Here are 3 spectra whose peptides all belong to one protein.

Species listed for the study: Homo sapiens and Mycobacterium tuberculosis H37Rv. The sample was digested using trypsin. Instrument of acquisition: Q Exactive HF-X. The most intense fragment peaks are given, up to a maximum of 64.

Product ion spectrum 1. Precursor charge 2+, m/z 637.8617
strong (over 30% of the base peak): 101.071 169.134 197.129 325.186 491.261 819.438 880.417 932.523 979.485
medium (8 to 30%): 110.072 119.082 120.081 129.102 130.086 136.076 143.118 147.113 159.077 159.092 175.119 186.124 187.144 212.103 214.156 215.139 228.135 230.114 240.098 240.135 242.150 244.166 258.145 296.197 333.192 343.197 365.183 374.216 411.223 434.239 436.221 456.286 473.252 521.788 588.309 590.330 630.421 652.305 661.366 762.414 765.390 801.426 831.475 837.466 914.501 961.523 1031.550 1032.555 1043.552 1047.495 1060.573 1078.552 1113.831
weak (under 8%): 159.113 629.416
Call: LTQLGTAVGTWK
Chance of being right: 99%
Fragment assignments:
147.11	y1 +K
333.19	y2 +W
434.24	y3 +T
491.26	y4 +G
590.33	y5 +V
661.37	y6 +A
762.41	y7 +T
819.44	y8 +G
932.52	y9 +L
1060.57	y10 +Q
215.14	b2 +LT
343.20	b3 +Q
456.29	b4 +L
129.10	y1-H2O
130.09	y1-NH3
473.25	y4-H2O
801.43	y8-H2O
914.50	y9-H2O
1043.55	y10-NH3
521.79	y10-H2O++
197.13	b2-H2O
325.19	b3-H2O
187.14	a2
159.08	int(GT)
212.10	int(TQ-H2O)
214.16	int(QL-CO)
228.14	int(AVG)
230.11	int(TQ)
240.14	int(VGT-H2O)
242.15	int(QL)
258.15	int(VGT)
101.07	imm Q
159.09	imm W

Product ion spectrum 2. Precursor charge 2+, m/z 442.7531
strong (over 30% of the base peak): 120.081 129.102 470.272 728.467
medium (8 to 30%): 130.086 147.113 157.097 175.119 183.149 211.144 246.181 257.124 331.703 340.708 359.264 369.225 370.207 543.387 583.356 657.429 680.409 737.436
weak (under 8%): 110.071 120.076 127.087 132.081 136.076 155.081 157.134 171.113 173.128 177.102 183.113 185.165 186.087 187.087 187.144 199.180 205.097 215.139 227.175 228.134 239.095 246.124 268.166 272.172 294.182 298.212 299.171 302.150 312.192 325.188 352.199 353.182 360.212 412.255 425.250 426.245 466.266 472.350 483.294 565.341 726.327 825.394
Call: FGPLTPPR
Chance of being right: 99%
Fragment assignments:
175.12	y1 +R
272.17	y2 +P
369.23	y3 +P
470.27	y4 +T
583.36	y5 +L
680.41	y6 +P
340.71	y6++
737.44	y7 +G
205.10	b2 +FG
302.15	b3 +P
352.20	y3-NH3
565.34	y5-H2O
331.70	y6-H2O++
360.21	y7-H2O++
187.09	b2-H2O
177.10	a2
268.17	int(GPL)
294.18	int(PLT-H2O)
312.19	int(PLT)
120.08	imm F
Probable co-eluting peptide: GVANALLVK (2+), giving y1 147.11, b2 157.10, b3 228.13, y2 246.18, y3 359.26, y4 472.35, y5 543.39, y6 657.43, y7 728.47

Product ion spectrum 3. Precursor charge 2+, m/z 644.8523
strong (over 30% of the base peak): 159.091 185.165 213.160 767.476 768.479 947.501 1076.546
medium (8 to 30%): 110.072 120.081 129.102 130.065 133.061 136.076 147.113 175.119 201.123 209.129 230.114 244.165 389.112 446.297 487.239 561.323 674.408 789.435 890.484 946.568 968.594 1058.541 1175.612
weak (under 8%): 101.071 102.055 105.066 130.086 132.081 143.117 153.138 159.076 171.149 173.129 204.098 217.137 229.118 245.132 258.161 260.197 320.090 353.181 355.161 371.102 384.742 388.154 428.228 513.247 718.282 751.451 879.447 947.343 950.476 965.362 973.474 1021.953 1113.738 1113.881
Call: LVEGTDLDSVLK
Chance of being right: 99%
Fragment assignments:
147.11	y1 +K
260.20	y2 +L
446.30	y4 +SV
561.32	y5 +D
674.41	y6 +L
789.44	y7 +D
890.48	y8 +T
947.50	y9 +G
1076.55	y10 +E
1175.61	y11 +V
213.16	b2 +LV
129.10	y1-H2O
130.09	y1-NH3
1058.54	y10-H2O
185.17	a2
159.08	int(GT)
201.12	int(VE-CO)
229.12	int(VE)
102.06	imm E

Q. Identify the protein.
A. Serine/threonine-protein kinase PknH (pknH, P9WI71, Mycobacterium tuberculosis).

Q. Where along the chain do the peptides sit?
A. LVEGTDLDSVLK (95-106), FGPLTPPR (108-115), LTQLGTAVGTWK (169-180).

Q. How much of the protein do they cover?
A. That is 32 of 626 residues, so 5%.